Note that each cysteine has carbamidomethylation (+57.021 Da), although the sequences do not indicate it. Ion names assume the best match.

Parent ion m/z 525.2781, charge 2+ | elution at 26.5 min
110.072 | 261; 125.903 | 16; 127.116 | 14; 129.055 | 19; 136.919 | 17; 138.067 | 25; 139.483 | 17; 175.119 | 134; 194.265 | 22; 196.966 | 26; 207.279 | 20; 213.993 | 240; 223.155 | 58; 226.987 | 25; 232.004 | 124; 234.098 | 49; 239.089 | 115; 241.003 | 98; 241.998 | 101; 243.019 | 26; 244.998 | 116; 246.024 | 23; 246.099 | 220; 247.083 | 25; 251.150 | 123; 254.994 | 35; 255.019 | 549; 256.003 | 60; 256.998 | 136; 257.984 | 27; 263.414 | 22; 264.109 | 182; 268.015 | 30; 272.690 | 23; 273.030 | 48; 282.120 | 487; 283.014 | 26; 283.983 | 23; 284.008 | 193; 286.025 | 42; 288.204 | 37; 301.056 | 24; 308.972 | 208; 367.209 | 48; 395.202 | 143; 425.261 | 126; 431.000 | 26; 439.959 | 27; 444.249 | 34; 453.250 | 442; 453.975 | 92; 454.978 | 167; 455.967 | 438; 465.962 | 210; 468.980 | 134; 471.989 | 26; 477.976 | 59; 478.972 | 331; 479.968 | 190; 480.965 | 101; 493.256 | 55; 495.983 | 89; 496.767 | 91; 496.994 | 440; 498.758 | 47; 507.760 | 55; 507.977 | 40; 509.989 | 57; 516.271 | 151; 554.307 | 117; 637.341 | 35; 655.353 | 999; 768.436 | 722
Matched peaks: y1 +R at 175.119; y2 +L at 288.204; y3 +H at 425.261; y4 +E at 554.307; y5 +T at 655.353; y6 +L at 768.436; y7 2+ +H at 453.250; y8 2+ +S at 496.767; b3 +GSH at 282.120; b4 +L at 395.202; y5-H2O at 637.341; y7-H2O 2+ at 444.249; b3-H2O at 264.109; a4 at 367.209; p-H2O 2+ at 516.271; int HL-CO at 223.155; int HL at 251.150; imm H at 110.072
Putative IDs: {"GSHLTEHLR": 0.99}
PTMs: none
Formula: C44H72N16O14
Precursor error: +0.2 ppm
Bonds covered: 8 of 8
Protein match: Zinc finger protein 571 (ZNF571, Q7Z3V5)
Measured neutral mass: 1048.542 Da
Residues the ladder does not order: none

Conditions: The sample material stems from Homo sapiens. The peptides come from proteins digested with trypsin. Fragmentation mode: HCD.